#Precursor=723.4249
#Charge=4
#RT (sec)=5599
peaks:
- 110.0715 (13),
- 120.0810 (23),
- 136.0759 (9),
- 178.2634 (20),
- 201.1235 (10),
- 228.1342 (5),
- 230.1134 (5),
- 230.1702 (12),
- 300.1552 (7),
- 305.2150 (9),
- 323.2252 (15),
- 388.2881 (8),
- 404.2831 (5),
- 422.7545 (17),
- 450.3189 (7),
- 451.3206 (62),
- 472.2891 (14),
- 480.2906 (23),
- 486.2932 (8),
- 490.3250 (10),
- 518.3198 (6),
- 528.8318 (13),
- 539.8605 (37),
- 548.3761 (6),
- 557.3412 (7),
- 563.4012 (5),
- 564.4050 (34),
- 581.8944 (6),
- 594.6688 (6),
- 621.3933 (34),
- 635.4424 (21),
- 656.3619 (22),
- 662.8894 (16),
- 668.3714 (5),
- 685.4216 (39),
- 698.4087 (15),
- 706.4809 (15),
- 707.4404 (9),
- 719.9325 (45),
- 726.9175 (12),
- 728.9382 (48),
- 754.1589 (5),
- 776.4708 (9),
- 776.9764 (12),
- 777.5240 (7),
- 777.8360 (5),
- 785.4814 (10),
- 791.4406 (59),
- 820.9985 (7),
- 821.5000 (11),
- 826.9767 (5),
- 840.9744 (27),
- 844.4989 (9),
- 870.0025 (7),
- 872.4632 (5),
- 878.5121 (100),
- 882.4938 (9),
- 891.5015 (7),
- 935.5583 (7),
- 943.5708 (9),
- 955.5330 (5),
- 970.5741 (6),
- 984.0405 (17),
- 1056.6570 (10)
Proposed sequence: [+304.2071]-VVGFHVLGPNAGEVTQGFAAALK[+304.2071]
Certainty: good
Modified residues: a TMTpro tag on the N-terminus and a TMTpro tag on K23 | Molecular formula: C121[13C]14H214N30[15N]4O35 | Calculated mass: 2889.6362 Da | Precursor error: +11.9 ppm | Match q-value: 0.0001 | Protein match: Thioredoxin reductase 1, cytoplasmic (Txnrd1, Q9JMH6) | Location: 549-571 | Organism: Mus musculus | Precursor neutral mass: 2889.670 Da | Residues the ladder does not order: V2-F4, P9-N10
Fragment annotation:
- y1, 451.32
- y2, 564.41
- y3, 635.44
- y4, 706.48
- y5, 777.52
- b1, 404.28
- b4, 707.44
- b5, 844.50
- b5²⁺, 422.75
- b6, 943.57
- b6²⁺, 472.29
- b7, 1056.66
- b7²⁺, 528.83
- b8²⁺, 557.34
- b10²⁺, 662.89
- b11²⁺, 698.41
- b12²⁺, 726.92
- b13²⁺, 791.44
- b14²⁺, 840.97
- b15²⁺, 891.50
- b16²⁺, 955.53
- b17²⁺, 984.04
- b15-H2O²⁺, 882.49
- internal-VT, 201.12
- internal-TQ, 230.11
- imm H, 110.07
- imm F, 120.08
- tag ion, 305.22

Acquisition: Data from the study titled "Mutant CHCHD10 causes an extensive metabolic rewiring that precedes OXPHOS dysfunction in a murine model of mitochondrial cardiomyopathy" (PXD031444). Organism: Mus musculus. Sample conditions: material: heart. Proteolysis was carried out with trypsin. MS instrument: Orbitrap Fusion Lumos | fragmentation: HCD.